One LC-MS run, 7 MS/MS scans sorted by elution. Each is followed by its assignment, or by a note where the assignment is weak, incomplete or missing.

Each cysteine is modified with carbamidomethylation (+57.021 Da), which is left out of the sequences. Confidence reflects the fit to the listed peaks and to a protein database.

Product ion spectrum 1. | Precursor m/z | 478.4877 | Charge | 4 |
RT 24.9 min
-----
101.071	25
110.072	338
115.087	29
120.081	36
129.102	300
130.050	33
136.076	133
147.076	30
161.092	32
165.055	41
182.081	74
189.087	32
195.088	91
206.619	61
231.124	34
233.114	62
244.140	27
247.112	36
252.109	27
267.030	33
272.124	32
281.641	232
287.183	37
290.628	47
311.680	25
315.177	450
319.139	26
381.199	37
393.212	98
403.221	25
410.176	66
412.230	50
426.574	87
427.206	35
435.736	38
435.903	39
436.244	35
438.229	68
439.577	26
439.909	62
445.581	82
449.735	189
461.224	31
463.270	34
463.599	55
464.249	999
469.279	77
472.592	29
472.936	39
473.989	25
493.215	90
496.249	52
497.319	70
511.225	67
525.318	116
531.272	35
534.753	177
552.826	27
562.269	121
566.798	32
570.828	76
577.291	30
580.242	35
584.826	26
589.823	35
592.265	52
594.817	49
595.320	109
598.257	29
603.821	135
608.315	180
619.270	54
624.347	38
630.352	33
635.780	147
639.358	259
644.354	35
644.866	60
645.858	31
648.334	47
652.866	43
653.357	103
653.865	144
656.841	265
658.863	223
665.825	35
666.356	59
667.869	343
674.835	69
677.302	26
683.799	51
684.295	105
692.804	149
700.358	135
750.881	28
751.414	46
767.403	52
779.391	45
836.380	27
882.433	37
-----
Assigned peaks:
182.08 → y_1 +Y
319.14 → y_2 +H
562.27 → y_4 +SR
281.64 → y_4(2+)
677.30 → y_5 +D
608.32 → y_10(2+)
656.84 → y_11(2+) +P
438.23 → y_11(3+)
700.36 → y_12(2+) +S
750.88 → y_13(2+) +T
779.39 → y_14(2+) +G
195.09 → b_2 +HG
252.11 → b_3 +G
410.18 → b_5 +TG
511.23 → b_6 +T
598.26 → b_7 +S
531.27 → b_11(2+)
566.80 → b_12(2+) +A
674.84 → b_14(2+) +TD
648.33 → y_11-NH3(2+)
493.22 → b_6-H2O
247.11 → b_6-H2O(2+)
580.24 → b_7-H2O
290.63 → b_7-H2O(2+)
665.83 → b_14-H2O(2+)
381.20 → int. SRH
110.07 → Imm-H
136.08 → Imm-Y
Top hit: HGGTGTSPPRLATDSRHY selected as M+1
Chance of being right: 99%
Bond coverage: 13 of 17
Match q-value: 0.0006
Neutral mass: 1909.922 Da (M+1 peak)

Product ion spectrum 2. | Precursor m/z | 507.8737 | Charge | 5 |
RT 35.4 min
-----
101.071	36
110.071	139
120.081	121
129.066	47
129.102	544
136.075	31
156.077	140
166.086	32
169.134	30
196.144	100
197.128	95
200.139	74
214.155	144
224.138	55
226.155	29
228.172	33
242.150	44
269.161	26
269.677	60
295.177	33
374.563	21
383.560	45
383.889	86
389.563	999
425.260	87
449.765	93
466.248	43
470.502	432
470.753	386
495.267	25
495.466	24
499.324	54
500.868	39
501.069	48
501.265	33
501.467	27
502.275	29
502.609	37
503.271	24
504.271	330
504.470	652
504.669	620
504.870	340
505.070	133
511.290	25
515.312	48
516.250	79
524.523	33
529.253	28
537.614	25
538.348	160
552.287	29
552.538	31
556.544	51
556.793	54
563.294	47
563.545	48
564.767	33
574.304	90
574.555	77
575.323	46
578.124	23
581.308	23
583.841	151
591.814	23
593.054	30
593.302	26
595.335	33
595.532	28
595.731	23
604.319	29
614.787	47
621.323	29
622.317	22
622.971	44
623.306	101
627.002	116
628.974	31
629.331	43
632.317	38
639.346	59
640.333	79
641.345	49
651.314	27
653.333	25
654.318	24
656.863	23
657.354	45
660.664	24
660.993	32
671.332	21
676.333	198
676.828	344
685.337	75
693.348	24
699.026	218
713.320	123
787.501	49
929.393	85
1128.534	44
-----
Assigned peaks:
156.08 → y_1 +H
269.16 → y_2 +L
425.26 → y_3 +R
538.35 → y_4 +I
269.68 → y_4(2+)
583.84 → y_10(2+)
389.56 → y_10(3+)
504.27 → y_14(3+)
627.00 → y_17(3+) +PRD
699.03 → y_19(3+) +SE
242.15 → b_2 +QI
657.35 → b_6
685.34 → b_13(2+)
628.97 → b_18(3+)
575.32 → y_10-NH3(2+)
224.14 → b_2-H2O
295.18 → b_3-H2O
511.29 → b_5-NH3
639.35 → b_6-H2O
640.33 → b_6-NH3
676.33 → b_13-H2O(2+)
676.83 → b_13-NH3(2+)
101.07 → a_1
214.16 → a_2
504.47 → p-NH3(5+)
129.07 → int. AG
200.14 → int. AK
110.07 → Imm-H
504.67 → p-NH3(5+) isotope
504.87 → p-NH3(5+) 2nd isotope
505.07 → p-NH3(5+) 3rd isotope
Top hit: QIAKSEPRDAGTDQRSSGIIRLH
Chance of being right: 99%
Bond coverage: 10 of 22
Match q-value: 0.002
Neutral mass: 2534.332 Da

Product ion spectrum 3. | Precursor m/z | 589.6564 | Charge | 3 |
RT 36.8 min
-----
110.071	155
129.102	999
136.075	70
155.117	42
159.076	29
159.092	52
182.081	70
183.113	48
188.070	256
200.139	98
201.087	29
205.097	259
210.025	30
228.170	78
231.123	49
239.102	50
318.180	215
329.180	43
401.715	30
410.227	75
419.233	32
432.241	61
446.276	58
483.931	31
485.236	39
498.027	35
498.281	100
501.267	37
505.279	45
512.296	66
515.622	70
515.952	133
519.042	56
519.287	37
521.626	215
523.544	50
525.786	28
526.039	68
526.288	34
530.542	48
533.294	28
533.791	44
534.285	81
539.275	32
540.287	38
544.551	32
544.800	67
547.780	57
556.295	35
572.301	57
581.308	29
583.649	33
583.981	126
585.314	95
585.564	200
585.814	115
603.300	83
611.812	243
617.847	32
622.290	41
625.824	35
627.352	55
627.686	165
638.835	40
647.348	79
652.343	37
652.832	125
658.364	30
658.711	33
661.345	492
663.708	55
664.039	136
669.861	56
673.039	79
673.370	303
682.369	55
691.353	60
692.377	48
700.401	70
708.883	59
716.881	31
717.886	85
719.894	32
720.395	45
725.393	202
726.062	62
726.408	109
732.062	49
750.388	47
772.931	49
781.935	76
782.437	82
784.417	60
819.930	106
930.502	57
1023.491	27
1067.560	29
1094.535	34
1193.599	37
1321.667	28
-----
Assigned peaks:
205.10 → y_1 +W
318.18 → y_2 +I
446.28 → y_3 +K
930.50 → y_8
1067.56 → y_9 +H
534.29 → y_9(2+)
719.89 → y_13(2+)
784.42 → y_14(2+) +E
819.93 → y_15(2+) +A
200.14 → b_2 +KA
329.18 → b_3 +E
501.27 → b_5 +TA
572.30 → b_6 +A
700.40 → b_7 +K
419.23 → b_8(2+) +H
547.78 → b_11(2+) +GEA
611.81 → b_12(2+) +Q
1321.67 → b_13 +V
661.35 → b_13(2+)
725.39 → b_14(2+) +K
781.94 → b_15(2+) +I
183.11 → b_2-NH3
410.23 → b_8-H2O(2+)
539.28 → b_11-NH3(2+)
603.30 → b_12-NH3(2+)
652.34 → b_13-H2O(2+)
652.83 → b_13-NH3(2+)
716.88 → b_14-NH3(2+)
772.93 → b_15-H2O(2+)
583.65 → p-H2O(3+)
583.98 → p-NH3(3+)
110.07 → Imm-H
159.09 → Imm-W
720.40 → y_13(2+) isotope
782.44 → b_15(2+) isotope
Top hit: KAETAAKHGEAQVKIW
Chance of being right: 99%
Bond coverage: 12 of 15
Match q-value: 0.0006
Neutral mass: 1765.947 Da

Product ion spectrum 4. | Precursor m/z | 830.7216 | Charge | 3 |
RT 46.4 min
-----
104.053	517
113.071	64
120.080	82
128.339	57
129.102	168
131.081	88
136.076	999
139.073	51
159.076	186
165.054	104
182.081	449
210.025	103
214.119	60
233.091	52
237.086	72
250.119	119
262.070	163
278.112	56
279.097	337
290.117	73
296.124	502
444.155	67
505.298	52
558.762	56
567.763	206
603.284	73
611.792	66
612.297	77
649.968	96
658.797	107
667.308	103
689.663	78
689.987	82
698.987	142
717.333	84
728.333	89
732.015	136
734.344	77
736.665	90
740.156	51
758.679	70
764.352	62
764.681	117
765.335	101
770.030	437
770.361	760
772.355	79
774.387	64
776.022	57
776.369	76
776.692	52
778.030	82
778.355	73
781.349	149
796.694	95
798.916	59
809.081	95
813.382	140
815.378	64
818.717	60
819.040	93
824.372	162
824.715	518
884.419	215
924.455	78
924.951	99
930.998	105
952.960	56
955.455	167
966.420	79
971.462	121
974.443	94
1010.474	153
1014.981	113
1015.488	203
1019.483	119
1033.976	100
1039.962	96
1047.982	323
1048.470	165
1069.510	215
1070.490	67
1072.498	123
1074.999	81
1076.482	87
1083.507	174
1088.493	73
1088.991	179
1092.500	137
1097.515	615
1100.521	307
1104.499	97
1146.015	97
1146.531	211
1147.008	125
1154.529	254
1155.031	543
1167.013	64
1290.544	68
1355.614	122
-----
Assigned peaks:
182.08 → y_1 +Y
296.12 → y_2 +N
813.38 → y_6
884.42 → y_7 +A
955.46 → y_8 +A
1069.51 → y_9 +N
1355.61 → y_12 +AQS
971.46 → y_17(2+)
1014.98 → y_18(2+) +S
1100.52 → y_20(2+) +GN
159.08 → b_2 +TG
290.12 → b_3 +M
1019.48 → b_10
567.76 → b_11(2+) +D
603.28 → b_12(2+) +A
667.31 → b_13(2+) +Q
974.44 → b_19(2+)
1047.98 → b_20(2+) +F
1097.52 → b_21(2+) +V
1154.53 → b_22(2+) +N
278.11 → y_2-H2O
279.10 → y_2-NH3
444.16 → b_5-NH3
558.76 → b_11-H2O(2+)
658.80 → b_13-NH3(2+)
1088.49 → b_21-H2O(2+)
1088.99 → b_21-NH3(2+)
1146.02 → b_22-NH3(2+)
131.08 → a_2
824.37 → p-H2O(3+)
824.72 → p-NH3(3+)
214.12 → int. VN
104.05 → Imm-M
120.08 → Imm-F
136.08 → Imm-Y
1015.49 → y_18(2+) isotope
1155.03 → b_22(2+) isotope
Top hit: TGMGNSTNKKDAQSNAARDFVNY selected as M+1
Chance of being right: 99%
Bond coverage: 16 of 22
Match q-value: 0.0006
Neutral mass: 2489.143 Da (M+1 peak)

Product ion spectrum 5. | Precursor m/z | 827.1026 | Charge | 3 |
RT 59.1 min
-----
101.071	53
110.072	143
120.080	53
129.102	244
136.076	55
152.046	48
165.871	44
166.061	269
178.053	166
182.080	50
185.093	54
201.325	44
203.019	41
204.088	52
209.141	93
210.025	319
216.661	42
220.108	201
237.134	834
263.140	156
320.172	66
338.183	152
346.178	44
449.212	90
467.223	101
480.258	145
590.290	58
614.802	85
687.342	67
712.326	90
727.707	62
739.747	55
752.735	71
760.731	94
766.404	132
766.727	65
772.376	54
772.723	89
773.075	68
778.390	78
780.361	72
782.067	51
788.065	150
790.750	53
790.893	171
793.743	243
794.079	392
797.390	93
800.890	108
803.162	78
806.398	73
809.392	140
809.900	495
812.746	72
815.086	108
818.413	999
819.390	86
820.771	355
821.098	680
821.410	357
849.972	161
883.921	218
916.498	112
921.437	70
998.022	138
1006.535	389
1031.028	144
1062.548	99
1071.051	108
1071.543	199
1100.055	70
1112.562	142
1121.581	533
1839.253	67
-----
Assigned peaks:
182.08 → y_1 +Y
480.26 → y_4 +AAR
849.97 → y_15(2+)
1006.54 → y_18(2+) +PTD
1121.58 → y_20(2+) +TE
793.74 → y_21(3+) +H
237.13 → b_2 +VH
338.18 → b_3 +T
467.22 → b_4 +E
780.36 → b_7 +PTD
766.40 → b_14(2+)
1071.05 → b_20(2+)
998.02 → y_18-NH3(2+)
1112.56 → y_20-H2O(2+)
320.17 → b_3-H2O
449.21 → b_4-H2O
1062.55 → b_20-NH3(2+)
209.14 → a_2
820.77 → p-H2O(3+)
821.10 → p-NH3(3+)
101.07 → Imm-Q
110.07 → Imm-H
136.08 → Imm-Y
794.08 → y_21(3+) isotope
Top hit: VHTEPTDVAQLPSRVPRDAARY selected as M+1
Chance of being right: 90%
Bond coverage: 9 of 21
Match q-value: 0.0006
Neutral mass: 2478.286 Da (M+1 peak)

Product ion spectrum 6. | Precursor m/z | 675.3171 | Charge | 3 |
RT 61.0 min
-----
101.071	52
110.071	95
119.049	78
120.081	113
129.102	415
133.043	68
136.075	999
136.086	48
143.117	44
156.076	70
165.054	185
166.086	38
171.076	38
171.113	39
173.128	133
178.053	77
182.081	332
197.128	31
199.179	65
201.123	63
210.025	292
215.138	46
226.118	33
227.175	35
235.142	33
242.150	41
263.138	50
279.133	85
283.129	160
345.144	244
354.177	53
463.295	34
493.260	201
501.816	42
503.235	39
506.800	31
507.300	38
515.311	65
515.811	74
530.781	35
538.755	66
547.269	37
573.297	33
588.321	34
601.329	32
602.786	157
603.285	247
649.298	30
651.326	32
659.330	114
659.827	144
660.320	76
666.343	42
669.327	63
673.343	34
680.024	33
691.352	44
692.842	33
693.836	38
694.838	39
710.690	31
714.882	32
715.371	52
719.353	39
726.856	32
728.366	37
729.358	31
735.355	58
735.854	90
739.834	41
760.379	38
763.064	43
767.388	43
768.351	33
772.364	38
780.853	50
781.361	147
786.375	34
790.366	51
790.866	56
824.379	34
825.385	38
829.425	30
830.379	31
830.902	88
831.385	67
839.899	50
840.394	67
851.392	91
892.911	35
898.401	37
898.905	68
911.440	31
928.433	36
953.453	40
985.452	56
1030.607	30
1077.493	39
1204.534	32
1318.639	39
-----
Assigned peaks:
182.08 → y_1 +Y
345.14 → y_2 +Y
493.26 → b_4
691.35 → b_6 +PT
851.39 → b_7 +C
503.24 → b_9(2+) +PG
538.76 → b_10(2+) +A
602.79 → b_11(2+) +Q
659.33 → b_12(2+) +L
928.43 → y_7-H2O
573.30 → b_5-NH3
673.34 → b_6-H2O
780.85 → b_14-H2O(2+)
781.36 → b_14-NH3(2+)
226.12 → int. PGA
354.18 → int. PGAQ
101.07 → Imm-Q
110.07 → Imm-H
133.04 → Imm-C(cam)
136.08 → Imm-Y
603.29 → b_11(2+) isotope
659.83 → b_12(2+) isotope
Top hit: RHAQPTCPGAQLCTVYY selected as M+2
Chance of being right: 80%
Other contenders: RHAQPTCPGAQ(+0.98)LCTVYY selected as M+1, probability 20%
Neutral mass: 2022.929 Da (M+2 peak)

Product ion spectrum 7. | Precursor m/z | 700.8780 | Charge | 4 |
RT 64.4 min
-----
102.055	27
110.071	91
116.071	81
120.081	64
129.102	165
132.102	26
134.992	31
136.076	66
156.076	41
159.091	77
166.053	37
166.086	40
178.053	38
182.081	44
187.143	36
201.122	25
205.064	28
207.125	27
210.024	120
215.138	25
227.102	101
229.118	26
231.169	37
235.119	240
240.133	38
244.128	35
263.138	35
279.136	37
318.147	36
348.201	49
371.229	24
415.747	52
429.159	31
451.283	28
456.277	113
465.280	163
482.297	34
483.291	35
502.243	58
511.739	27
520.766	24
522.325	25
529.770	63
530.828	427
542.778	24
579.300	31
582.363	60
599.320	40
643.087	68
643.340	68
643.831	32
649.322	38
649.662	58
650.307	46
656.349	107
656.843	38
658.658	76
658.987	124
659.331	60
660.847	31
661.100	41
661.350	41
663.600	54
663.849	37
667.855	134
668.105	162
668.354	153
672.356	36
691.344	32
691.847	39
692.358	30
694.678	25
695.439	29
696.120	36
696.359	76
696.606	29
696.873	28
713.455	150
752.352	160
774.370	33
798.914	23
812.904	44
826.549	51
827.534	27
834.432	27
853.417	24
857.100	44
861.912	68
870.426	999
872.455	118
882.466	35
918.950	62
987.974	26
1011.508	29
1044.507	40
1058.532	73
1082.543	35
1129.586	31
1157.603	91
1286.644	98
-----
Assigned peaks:
132.10 → y_1 +L
231.17 → y_2 +V
713.46 → y_6
482.30 → y_8(2+) +HL
530.83 → y_9(2+) +P
502.24 → b_4
599.32 → b_10(2+)
656.35 → b_11(2+) +N
812.90 → b_14(2+) +PSE
870.43 → b_15(2+) +D
918.95 → b_16(2+) +P
658.66 → b_17(3+) +H
696.36 → b_18(3+) +L
695.44 → y_6-H2O
120.08 → b_2-NH3(2+)
861.91 → b_15-NH3(2+)
696.12 → p-H2O(4+)
348.20 → int. PHL
429.16 → int. PSED
483.29 → int. PKEK
582.36 → int. PKEKV
102.06 → Imm-E
110.07 → Imm-H
658.99 → b_17(3+) isotope
Top hit: RVMDRQGQIINPSEDPHLPKEKVL selected as M+1
Chance of being right: 90%
Bond coverage: 10 of 23
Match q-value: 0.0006
Neutral mass: 2799.483 Da (M+1 peak)

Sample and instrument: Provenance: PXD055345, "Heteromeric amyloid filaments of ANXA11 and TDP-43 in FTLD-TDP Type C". Sampled organism(s): Homo sapiens. Conditions of this sample: material: prefrontal cortex, sarkosyl-insoluble filament extract; clinical group: FTLD-TDP type C; extract: sarkosyl-insoluble, chymotrypsin digest; fraction: 4. The digest was prepared with chymotrypsin. Which instrument and fragmentation? Q Exactive Plus and HCD.